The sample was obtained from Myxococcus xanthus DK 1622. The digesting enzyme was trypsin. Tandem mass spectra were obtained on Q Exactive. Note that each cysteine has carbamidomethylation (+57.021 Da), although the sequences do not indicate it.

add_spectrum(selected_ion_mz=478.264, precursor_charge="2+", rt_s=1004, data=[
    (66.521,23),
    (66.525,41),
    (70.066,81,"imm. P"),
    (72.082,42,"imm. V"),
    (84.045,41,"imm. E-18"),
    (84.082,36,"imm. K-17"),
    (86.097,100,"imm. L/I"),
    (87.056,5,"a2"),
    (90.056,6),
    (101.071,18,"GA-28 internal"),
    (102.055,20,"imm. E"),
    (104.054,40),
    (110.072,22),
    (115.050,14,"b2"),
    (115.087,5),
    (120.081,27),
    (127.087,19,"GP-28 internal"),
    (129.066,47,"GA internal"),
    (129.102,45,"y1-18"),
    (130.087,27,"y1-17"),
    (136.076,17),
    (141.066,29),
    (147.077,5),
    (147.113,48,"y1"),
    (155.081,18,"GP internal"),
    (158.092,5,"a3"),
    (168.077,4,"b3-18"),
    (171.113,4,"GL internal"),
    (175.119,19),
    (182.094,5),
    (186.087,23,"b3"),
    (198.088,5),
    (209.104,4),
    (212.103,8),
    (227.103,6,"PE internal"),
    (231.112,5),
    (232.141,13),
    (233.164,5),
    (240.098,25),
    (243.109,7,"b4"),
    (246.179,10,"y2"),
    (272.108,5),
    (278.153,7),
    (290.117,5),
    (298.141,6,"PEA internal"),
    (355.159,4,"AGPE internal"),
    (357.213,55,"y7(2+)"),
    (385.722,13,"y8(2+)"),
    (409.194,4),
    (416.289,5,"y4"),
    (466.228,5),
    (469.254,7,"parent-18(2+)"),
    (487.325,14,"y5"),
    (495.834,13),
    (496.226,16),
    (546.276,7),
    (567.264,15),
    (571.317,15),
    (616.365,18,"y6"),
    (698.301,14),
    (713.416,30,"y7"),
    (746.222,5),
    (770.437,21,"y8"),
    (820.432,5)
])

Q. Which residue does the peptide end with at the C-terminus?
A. Lysine, written K.

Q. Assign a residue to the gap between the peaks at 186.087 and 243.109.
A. Peak-to-peak difference 57.022; matches glycine (G), residue mass 57.021.

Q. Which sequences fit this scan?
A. GGAGPEAGLVK [99%]
Probably mixed in: EQMASMMK [z=2] - y2 278.153, y3 409.194, y4 496.226, y5 567.264, y6 698.301